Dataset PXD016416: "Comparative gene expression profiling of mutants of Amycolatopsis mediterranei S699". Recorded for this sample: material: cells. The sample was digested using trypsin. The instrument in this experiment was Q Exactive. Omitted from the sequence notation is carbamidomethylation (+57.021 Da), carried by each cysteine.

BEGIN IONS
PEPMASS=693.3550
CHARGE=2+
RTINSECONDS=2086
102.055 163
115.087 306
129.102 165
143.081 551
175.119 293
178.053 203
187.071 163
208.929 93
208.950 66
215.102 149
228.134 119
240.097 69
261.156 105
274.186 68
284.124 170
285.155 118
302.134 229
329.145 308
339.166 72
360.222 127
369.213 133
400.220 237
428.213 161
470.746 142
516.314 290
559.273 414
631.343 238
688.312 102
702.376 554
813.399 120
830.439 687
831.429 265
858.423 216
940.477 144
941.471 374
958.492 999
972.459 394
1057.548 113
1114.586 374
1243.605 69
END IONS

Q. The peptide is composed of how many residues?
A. Length: 13 residues.

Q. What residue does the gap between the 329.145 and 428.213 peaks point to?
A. The distance between the peaks is 99.068, which fits the residue mass of valine (V), 99.068.

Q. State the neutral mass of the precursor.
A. It is 1384.695 Da, since (m/z − 1.00728) × 2 gives that value.

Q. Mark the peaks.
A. y1 +R at 175.12 | y2 +V at 274.19 | y4 +EL at 516.31 | y5 +D at 631.34 | y6 +A at 702.38 | y7 +Q at 830.44 | y8 +Q at 958.49 | y10 +GV at 1114.59 | b2 +AA at 143.08 | b4 +EG at 329.15 | b5 +V at 428.21 | y7-NH3 at 813.40 | y8-H2O at 940.48 | y8-NH3 at 941.47 | y8-H2O++ at 470.75 | a2 at 115.09 | a5 at 400.22 | int(EG) at 187.07 | int(VQ) at 228.13 | int(GVQ) at 285.16 | Imm-E at 102.06

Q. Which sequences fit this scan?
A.
* AAEGVQQADELVR - very strong
Probable co-eluting peptide: VDSINGLEPDEAK (2+, m/z 693.84): b2 at 215.10 | b3 at 302.13 | y5 at 559.27 | y6 at 688.31 | y8 at 858.42 | y9 at 972.46